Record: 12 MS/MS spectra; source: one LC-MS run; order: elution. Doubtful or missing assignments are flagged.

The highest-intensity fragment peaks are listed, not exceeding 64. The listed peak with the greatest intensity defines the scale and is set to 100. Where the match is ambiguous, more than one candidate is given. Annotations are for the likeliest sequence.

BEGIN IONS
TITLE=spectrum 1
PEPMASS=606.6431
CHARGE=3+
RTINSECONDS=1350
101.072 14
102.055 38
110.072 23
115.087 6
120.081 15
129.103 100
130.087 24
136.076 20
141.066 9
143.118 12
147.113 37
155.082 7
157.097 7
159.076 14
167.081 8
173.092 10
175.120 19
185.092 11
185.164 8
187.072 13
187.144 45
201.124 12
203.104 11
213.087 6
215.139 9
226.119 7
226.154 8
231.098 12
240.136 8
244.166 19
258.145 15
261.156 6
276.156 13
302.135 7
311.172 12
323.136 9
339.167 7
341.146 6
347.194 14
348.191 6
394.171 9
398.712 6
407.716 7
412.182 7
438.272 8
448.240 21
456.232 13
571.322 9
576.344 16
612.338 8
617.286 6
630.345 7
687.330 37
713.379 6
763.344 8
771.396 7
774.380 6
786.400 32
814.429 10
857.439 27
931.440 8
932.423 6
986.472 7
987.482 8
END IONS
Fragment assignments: 129.103 -> y1-H2O, 187.144 -> a2, 102.055 -> immonium E, 147.113 -> y1, 687.330 -> y7, 786.400 -> y8, 857.439 -> y9, 130.087 -> y1-NH3, 448.240 -> y4, 258.145 -> y2-H2O, 347.194 -> y3, 276.156 -> y2, 814.429 -> b8-H2O, 215.139 -> b2, 987.482 -> y10 13C, 612.338 -> b6-H2O, 407.716 -> b8-H2O++, 986.472 -> y10, 630.345 -> b6, 339.167 -> int(AVD(-h2o)A), 302.135 -> int(TEA), 713.379 -> b7-H2O, 341.146 -> int(D(-h2o)AAT)
What it could be:
1. TLKGETTTEAVD(-h2o)AATAEK, 0.85
Calculated mass: 1816.9054 Da
Protein match: Immunoglobulin G-binding protein G (spg, P06654)
Precursor neutral mass: 1816.907 Da

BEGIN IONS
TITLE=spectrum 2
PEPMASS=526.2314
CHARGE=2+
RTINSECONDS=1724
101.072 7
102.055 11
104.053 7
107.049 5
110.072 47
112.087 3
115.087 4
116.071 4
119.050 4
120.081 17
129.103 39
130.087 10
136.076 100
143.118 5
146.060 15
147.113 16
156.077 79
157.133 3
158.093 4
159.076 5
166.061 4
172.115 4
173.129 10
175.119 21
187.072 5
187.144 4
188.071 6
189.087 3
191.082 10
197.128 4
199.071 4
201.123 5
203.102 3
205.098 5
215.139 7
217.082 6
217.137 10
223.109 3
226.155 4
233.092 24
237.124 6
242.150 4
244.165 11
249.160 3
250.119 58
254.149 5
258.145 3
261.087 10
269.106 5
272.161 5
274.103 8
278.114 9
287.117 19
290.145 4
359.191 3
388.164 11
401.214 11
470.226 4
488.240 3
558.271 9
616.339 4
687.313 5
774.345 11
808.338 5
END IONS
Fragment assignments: 136.076 -> immonium Y, 156.077 -> y1, 250.119 -> a2, 110.072 -> immonium H, 287.117 -> y2, 388.164 -> y3, 102.055 -> immonium E, 774.345 -> y7, 261.087 -> b2-NH3, 278.114 -> b2, 558.271 -> y5, 274.103 -> int(SEG), 104.053 -> immonium M, 215.139 -> int(LT), 217.082 -> int(SE), 254.149 -> int(GLT-H2O), 187.072 -> int(EG), 269.106 -> y2-H2O, 159.076 -> int(EG-CO), 687.313 -> y6, 272.161 -> int(GLT), 187.144 -> int(LT-CO), 197.128 -> int(LT-H2O), 199.071 -> int(SE-H2O), 189.087 -> int(SE-CO)
What it could be:
1. NYSEGLTMH, 0.99
Calculated mass: 1050.4440 Da
Protein match: Protein transport protein Sec31A (SEC31A, O94979)
Precursor neutral mass: 1050.448 Da

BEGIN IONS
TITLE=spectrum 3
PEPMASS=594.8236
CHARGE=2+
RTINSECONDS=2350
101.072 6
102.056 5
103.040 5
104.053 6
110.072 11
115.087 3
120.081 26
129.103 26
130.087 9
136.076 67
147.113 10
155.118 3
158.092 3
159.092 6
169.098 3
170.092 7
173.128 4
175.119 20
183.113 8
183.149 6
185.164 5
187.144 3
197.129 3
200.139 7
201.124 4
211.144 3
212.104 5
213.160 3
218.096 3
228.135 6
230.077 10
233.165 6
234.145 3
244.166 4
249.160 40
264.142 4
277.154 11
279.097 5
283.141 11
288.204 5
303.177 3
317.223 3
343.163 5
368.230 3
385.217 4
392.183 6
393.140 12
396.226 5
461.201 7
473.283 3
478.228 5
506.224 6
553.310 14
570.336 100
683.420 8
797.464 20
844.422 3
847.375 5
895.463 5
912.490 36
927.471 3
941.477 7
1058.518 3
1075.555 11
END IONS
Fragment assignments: 570.336 -> y5, 136.076 -> immonium Y, 249.160 -> a2, 912.490 -> y8, 797.464 -> y7, 175.119 -> y1, 553.310 -> y5-NH3, 393.140 -> int(YN(deam)N), 1075.555 -> y9, 283.141 -> int(PAN), 277.154 -> b2, 230.077 -> int(N(deam)N), 683.420 -> y6, 200.139 -> int(NI-CO), 228.135 -> int(NI), 183.149 -> int(IP-CO), 392.183 -> b3, 506.224 -> b4, 279.097 -> int(YN(deam)), 478.228 -> a4, 343.163 -> int(N(deam)NI), 895.463 -> y8-NH3, 288.204 -> y2, 396.226 -> int(NIPA), 385.217 -> y3-NH3, 158.092 -> y1-NH3, 211.144 -> int(IP), 169.098 -> int(PA), 473.283 -> y4, 1058.518 -> y9-NH3
What it could be:
1. IYN(deam)NIPANLR, 0.99
Calculated mass: 1187.6299 Da
Protein match: ATP-dependent clpX-like chaperone, mitochondrial (CLPX, O76031)
Precursor neutral mass: 1187.633 Da

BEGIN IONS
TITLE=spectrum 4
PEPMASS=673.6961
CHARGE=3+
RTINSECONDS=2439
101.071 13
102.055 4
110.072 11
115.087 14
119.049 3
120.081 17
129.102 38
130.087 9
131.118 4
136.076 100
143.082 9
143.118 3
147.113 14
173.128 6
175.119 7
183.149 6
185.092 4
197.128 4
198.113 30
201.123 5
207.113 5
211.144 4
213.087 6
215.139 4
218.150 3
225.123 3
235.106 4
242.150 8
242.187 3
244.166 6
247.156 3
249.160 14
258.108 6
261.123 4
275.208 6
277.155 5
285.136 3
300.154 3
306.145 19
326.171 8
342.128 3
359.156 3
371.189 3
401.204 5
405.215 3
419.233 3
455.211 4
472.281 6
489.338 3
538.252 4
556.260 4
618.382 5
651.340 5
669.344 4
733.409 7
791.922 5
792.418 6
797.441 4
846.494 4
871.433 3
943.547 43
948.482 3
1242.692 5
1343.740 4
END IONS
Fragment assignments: 136.076 -> immonium Y, 943.547 -> y8, 129.102 -> y1-H2O, 306.145 -> b3, 115.087 -> a2, 249.160 -> int(YL-CO), 147.113 -> y1, 101.071 -> immonium Q, 143.082 -> b2, 130.087 -> y1-NH3, 242.150 -> int(LQ), 326.171 -> int(PLD), 733.409 -> y6, 183.149 -> int(PL-CO), 258.108 -> int(QE), 275.208 -> y2, 472.281 -> y8++, 792.418 -> y13-NH3++, 401.204 -> int(TGK(glut)), 618.382 -> y5, 277.155 -> int(YL), 207.113 -> int(AY-CO), 1242.692 -> y10, 791.922 -> y13-H2O++, 455.211 -> int(PLDE), 556.260 -> int(PLDET), 102.055 -> immonium E, 197.128 -> int(TL-H2O), 215.139 -> int(TL), 1343.740 -> y11, 669.344 -> int(PLDETL), 235.106 -> int(AY), 846.494 -> y7, 211.144 -> int(PL), 489.338 -> y4, 419.233 -> b4, 405.215 -> int(YLQ), 300.154 -> int(GK(glut)), 359.156 -> int(QET), 242.187 -> int(LK)
What it could be:
1. AAYLQETGK(glut)PLDETLKK, 0.85
Calculated mass: 2018.0572 Da
Protein match: Annexin A1 (ANXA1, P04083)
Precursor neutral mass: 2018.066 Da

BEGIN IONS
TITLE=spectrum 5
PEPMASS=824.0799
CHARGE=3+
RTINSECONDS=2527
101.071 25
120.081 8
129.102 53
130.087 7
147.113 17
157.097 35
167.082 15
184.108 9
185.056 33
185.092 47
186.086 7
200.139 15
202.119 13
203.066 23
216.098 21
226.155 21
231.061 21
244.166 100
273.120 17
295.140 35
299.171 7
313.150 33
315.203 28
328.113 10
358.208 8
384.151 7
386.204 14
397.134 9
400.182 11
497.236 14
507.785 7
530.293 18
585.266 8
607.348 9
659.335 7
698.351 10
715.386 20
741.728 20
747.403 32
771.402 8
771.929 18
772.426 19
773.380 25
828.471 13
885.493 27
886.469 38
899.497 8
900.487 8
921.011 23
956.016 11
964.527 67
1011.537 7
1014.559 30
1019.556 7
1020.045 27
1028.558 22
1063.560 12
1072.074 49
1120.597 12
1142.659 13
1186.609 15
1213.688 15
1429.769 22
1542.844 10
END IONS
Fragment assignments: 244.166 -> y2, 964.527 -> y18++, 129.102 -> y1-H2O, 1072.074 -> y20++, 185.092 -> int(PS), 886.469 -> y8, 295.140 -> int(PSQ-H2O), 157.097 -> int(PS-CO), 313.150 -> int(PSQ), 747.403 -> y21+++, 1014.559 -> y9, 315.203 -> y3, 1020.045 -> y19-NH3++, 773.380 -> y7, 101.071 -> immonium Q, 921.011 -> y17++, 203.066 -> a2, 1028.558 -> y19++, 226.155 -> y2-H2O, 231.061 -> b2, 216.098 -> int(SQ), 530.293 -> y5, 147.113 -> y1, 167.082 -> int(PS-H2O), 1213.688 -> y11, 200.139 -> int(AK), 1142.659 -> y10, 1063.560 -> y20-NH3++, 1120.597 -> y21++, 400.182 -> int(PSQS), 956.016 -> y18-NH3++, 328.113 -> b3, 397.134 -> b4-H2O, 607.348 -> y11++, 1019.556 -> y19-H2O++, 507.785 -> y9++, 659.335 -> y6, 130.087 -> y1-NH3
What it could be:
1. DDPSQSTNVLGE(me)AKKLNESQAPK, 0.80
Precursor neutral mass: 2469.218 Da

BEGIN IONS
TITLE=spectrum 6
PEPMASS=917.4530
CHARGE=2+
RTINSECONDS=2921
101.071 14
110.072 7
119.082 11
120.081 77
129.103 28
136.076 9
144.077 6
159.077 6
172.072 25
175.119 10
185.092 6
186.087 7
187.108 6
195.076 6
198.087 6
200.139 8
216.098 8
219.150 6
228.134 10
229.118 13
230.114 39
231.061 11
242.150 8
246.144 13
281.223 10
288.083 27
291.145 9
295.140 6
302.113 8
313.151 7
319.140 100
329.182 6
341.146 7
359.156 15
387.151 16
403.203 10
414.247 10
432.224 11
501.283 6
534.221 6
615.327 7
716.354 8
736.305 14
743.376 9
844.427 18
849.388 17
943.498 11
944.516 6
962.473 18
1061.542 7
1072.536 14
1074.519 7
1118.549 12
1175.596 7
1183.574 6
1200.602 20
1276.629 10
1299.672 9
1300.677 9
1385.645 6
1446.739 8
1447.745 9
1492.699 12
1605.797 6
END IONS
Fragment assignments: 319.140 -> b3, 120.081 -> immonium F, 172.072 -> b2, 359.156 -> int(KDD), 101.071 -> immonium Q, 246.144 -> y2, 229.118 -> y2-NH3, 1118.549 -> b10, 432.224 -> b4, 228.134 -> y2-H2O, 291.145 -> a3, 743.376 -> b7-NH3, 716.354 -> y7, 302.113 -> b3-NH3, 313.151 -> int(PSQ), 295.140 -> int(PSQ-H2O), 1385.645 -> y13-NH3, 329.182 -> int(IQS), 144.077 -> a2
What it could be:
1. NGFIQSLKDDPSQSANL, 0.90
Calculated mass: 1832.8905 Da
Protein match: Immunoglobulin G-binding protein A (spa, P38507)
Precursor neutral mass: 1832.891 Da
Probably co-isolated: DDGVFVQEVTQNSPAAR, charge 2, m/z 916.94; its peaks: 175.119 -> y1, 231.061 -> b2, 288.083 -> b3, 387.151 -> b4, 414.247 -> y4, 534.221 -> b5, 844.427 -> y8, 943.498 -> y9, 1072.536 -> y10, 1200.602 -> y11, 1299.672 -> y12, 1446.739 -> y13

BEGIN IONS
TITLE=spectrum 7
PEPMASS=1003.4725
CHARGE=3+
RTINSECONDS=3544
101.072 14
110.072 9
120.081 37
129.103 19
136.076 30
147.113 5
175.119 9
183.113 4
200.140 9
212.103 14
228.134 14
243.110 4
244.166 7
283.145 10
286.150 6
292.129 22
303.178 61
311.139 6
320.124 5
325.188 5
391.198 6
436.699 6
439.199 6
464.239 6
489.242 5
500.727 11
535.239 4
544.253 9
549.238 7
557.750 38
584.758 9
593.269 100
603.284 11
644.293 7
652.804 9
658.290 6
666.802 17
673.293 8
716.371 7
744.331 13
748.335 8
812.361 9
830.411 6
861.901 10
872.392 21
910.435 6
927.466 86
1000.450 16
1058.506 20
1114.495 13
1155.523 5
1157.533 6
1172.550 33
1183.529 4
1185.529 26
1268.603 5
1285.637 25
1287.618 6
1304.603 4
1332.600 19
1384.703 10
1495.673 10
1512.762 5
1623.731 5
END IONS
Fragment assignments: 557.750 -> b12++, 1000.450 -> b10, 101.072 -> immonium Q, 1114.495 -> b12, 500.727 -> b10++, 175.119 -> y1, 549.238 -> b12-NH3++, 243.110 -> b3
What it could be:
1. GQGSERANEAGGQVGPEAPRPPETSPEM(ox)R at M+1, 0.30
Precursor neutral mass: 3007.396 Da (M+1 peak)

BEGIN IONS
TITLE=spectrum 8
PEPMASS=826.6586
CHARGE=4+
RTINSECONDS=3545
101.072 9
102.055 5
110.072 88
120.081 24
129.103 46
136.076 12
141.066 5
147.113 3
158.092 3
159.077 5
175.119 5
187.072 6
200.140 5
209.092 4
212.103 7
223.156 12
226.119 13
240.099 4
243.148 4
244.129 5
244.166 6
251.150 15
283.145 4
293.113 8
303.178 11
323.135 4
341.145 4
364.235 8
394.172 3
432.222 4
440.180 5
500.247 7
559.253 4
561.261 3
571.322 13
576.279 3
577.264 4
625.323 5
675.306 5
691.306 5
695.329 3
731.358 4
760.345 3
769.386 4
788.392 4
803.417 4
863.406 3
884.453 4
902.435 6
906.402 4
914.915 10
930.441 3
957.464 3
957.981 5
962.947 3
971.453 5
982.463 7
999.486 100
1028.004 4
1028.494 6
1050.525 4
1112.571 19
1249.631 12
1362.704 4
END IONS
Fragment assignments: 999.486 -> y8, 110.072 -> immonium H, 120.081 -> immonium F, 1112.571 -> y9, 251.150 -> int(LH), 1249.631 -> y10, 136.076 -> immonium Y, 223.156 -> int(LH-CO), 303.178 -> y2, 914.915 -> b15++, 101.072 -> immonium Q, 364.235 -> int(ILH), 293.113 -> int(YE), 212.103 -> int(PN), 982.463 -> y8-NH3, 500.247 -> y8++, 902.435 -> y7, 187.072 -> b2, 159.077 -> a2, 971.453 -> b16++, 102.055 -> immonium E, 675.306 -> y5, 244.129 -> int(N(deam)K), 175.119 -> y1, 957.981 -> y15++, 440.180 -> int(FYE), 625.323 -> y10++, 691.306 -> b6, 1050.525 -> y17++, 1362.704 -> y11, 788.392 -> y6, 884.453 -> y14++, 243.148 -> int(NK), 577.264 -> b5, 432.222 -> y3, 1028.004 -> b17++, 731.358 -> b18+++, 559.253 -> b5-H2O, 906.402 -> b15-NH3++, 695.329 -> b12++, 561.261 -> y4, 158.092 -> y1-NH3, 760.345 -> b13-NH3++, 930.441 -> b8-H2O, 962.947 -> b16-NH3++
What it could be:
1. ADN(deam)KFNKEQQNAFYEILHLPNLNEEQR, 0.65
2. ADNKFN(deam)KEQQNAFYEILHLPNLNEEQR, 0.30
Protein match: Immunoglobulin G-binding protein A (spa, P38507)
Precursor neutral mass: 3302.605 Da

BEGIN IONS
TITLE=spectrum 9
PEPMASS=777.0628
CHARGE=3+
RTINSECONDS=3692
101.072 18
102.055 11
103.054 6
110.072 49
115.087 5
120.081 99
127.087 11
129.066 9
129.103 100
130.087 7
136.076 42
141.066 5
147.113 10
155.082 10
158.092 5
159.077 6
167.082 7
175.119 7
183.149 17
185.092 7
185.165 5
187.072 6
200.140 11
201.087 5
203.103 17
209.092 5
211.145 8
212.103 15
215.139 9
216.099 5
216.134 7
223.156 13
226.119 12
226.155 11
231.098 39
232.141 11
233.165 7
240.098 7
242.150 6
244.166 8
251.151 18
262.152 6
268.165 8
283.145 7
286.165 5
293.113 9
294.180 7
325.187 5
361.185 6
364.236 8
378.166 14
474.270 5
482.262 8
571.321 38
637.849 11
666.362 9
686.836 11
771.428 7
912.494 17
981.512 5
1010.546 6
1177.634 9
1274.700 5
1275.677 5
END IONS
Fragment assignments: 129.103 -> y1-H2O, 120.081 -> immonium F, 110.072 -> immonium H, 231.098 -> b2, 203.103 -> a2, 912.494 -> y8, 378.166 -> b3, 102.055 -> immonium E, 686.836 -> y12++, 637.849 -> y12-H3PO4++, 147.113 -> y1, 1177.634 -> y11-H3PO4, 666.362 -> y13-H3PO4++, 482.262 -> y4, 268.165 -> int(PLG), 130.087 -> y1-NH3, 294.180 -> y2, 771.428 -> y15-H3PO4++, 242.150 -> int(LGA), 1274.700 -> y12-H3PO4, 981.512 -> y9-H3PO4
What it could be:
1. TEFLGAAPLGPPVS(ph)PPHVSTFK, 0.98
Calculated mass: 2328.1555 Da
Protein match: Endothelial PAS domain-containing protein 1 (EPAS1, Q99814)
Precursor neutral mass: 2328.167 Da

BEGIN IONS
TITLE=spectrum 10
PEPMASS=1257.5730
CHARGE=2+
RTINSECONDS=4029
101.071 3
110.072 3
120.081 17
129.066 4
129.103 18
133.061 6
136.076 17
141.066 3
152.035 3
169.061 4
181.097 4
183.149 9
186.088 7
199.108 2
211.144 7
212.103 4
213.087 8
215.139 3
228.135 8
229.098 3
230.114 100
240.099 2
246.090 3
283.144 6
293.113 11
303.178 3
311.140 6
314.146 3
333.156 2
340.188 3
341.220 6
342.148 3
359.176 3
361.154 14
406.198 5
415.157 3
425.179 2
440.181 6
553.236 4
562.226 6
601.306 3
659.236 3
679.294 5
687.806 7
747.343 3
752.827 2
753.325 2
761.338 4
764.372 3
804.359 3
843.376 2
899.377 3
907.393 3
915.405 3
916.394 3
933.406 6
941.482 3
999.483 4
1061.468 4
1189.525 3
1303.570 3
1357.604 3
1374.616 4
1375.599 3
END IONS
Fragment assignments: 230.114 -> y2, 136.076 -> immonium Y, 120.081 -> immonium F, 361.154 -> y3, 293.113 -> int(YE), 213.087 -> y2-NH3, 228.135 -> int(LN), 687.806 -> b12++, 186.088 -> int(NA), 283.144 -> int(FY-CO), 440.181 -> int(FYE), 311.140 -> int(FY), 341.220 -> int(ILN), 562.226 -> b5, 133.061 -> y1, 933.406 -> b8, 679.294 -> b12-NH3++, 406.198 -> int(YEI), 1061.468 -> b9, 169.061 -> b2-H2O, 1374.616 -> b12, 212.103 -> y2-H2O, 761.338 -> b13++, 1189.525 -> b10, 101.071 -> immonium Q, 907.393 -> b15++, 246.090 -> int(NM), 359.176 -> int(LNM), 915.405 -> b8-H2O, 804.359 -> b7, 314.146 -> int(QNA), 1303.570 -> b11, 659.236 -> b6-NH3, 415.157 -> b4, 753.325 -> b13-NH3++ 13C, 752.827 -> b13-NH3++, 333.156 -> int(NAF)
What it could be:
1. ADNNFNKEQQNAFYEILNMPN, 0.98
Calculated mass: 2513.1281 Da
Protein match: Immunoglobulin G-binding protein A (spa, P38507)
Precursor neutral mass: 2513.131 Da

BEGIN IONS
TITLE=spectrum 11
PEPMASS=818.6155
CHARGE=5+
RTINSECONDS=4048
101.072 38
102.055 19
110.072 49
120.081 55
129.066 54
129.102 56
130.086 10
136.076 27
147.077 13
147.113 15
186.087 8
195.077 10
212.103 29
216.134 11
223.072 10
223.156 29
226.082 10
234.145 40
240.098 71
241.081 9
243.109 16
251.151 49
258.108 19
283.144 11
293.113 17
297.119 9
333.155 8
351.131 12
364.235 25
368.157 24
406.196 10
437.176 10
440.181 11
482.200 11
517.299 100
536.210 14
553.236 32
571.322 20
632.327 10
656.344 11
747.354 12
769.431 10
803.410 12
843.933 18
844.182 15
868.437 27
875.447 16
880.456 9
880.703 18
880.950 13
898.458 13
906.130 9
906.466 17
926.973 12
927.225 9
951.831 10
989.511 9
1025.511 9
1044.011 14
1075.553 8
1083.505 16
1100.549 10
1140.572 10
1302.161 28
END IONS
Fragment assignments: 517.299 -> y5, 240.098 -> b2-H2O, 129.102 -> y1-H2O, 120.081 -> immonium F, 251.151 -> int(LH), 110.072 -> immonium H, 234.145 -> y2, 101.072 -> immonium Q, 553.236 -> b5-H2O, 212.103 -> int(PN), 223.156 -> int(LH-CO), 1302.161 -> y23++, 868.437 -> y23+++, 136.076 -> immonium Y, 364.235 -> int(ILH), 368.157 -> b3-H2O, 258.108 -> b2, 102.055 -> a1, 293.113 -> int(YE), 906.466 -> y24+++ 13C, 243.109 -> int(QN), 875.447 -> y8, 147.113 -> y1, 747.354 -> y7, 482.200 -> b4-H2O, 216.134 -> y2-H2O, 440.181 -> int(FYE), 130.086 -> y1-NH3, 632.327 -> y6, 406.196 -> int(YEI), 989.511 -> y26+++, 906.130 -> y24+++, 241.081 -> b2-NH3, 186.087 -> int(NA), 333.155 -> int(NAF), 1075.553 -> y10
What it could be:
1. EQQNAFYEILHLPNLTEEQRN(deam)GFIQSLKDDPSVSK, 0.45
2. EQQNAFYEILHLPNLTEEQRNGFIQSLKDDPSVSK at M+1, 0.20
3. EQQNAFYEILHLPN(deam)LTEEQRNGFIQSLKDDPSVSK, 0.10
Precursor neutral mass: 4088.041 Da

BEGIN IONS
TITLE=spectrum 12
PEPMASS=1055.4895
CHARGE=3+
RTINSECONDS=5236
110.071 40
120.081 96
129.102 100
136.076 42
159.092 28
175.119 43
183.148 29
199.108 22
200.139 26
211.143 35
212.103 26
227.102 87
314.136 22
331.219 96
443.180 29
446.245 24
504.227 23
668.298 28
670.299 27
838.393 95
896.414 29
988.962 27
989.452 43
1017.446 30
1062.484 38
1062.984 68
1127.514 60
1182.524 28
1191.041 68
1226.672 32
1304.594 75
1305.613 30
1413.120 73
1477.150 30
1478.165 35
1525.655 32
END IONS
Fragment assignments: 331.219 -> y2, 120.081 -> immonium F, 838.393 -> y15++, 227.102 -> int(PE), 1304.594 -> y22++, 1062.984 -> y18++ 13C, 1191.041 -> y20++, 989.452 -> y8-H2O, 175.119 -> y1, 1062.484 -> y18++, 211.143 -> b2, 1477.150 -> y25++, 183.148 -> a2, 668.298 -> y12++, 1182.524 -> y20-NH3++, 159.092 -> immonium W, 670.299 -> b6, 988.962 -> y17++, 446.245 -> y3, 504.227 -> y8++, 314.136 -> int(PES), 199.108 -> int(PE-CO)
What it could be:
1. LPESENLQEFWDNLIGGVDMVTDDDRR at M+1, 0.60
2. LPESENLQEFWDN(deam)LIGGVDMVTDDDRR, 0.20
Precursor neutral mass: 3163.447 Da (M+1 peak)

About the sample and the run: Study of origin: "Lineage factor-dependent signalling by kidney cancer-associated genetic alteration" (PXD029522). Sample species: Homo sapiens. Sample conditions: material: cells; health: clear cell renal cell carcinoma; treatment: anti-HIF2A pull-down. Proteolysis was carried out with trypsin. Acquisition details: instrument Q Exactive, fragmentation HCD.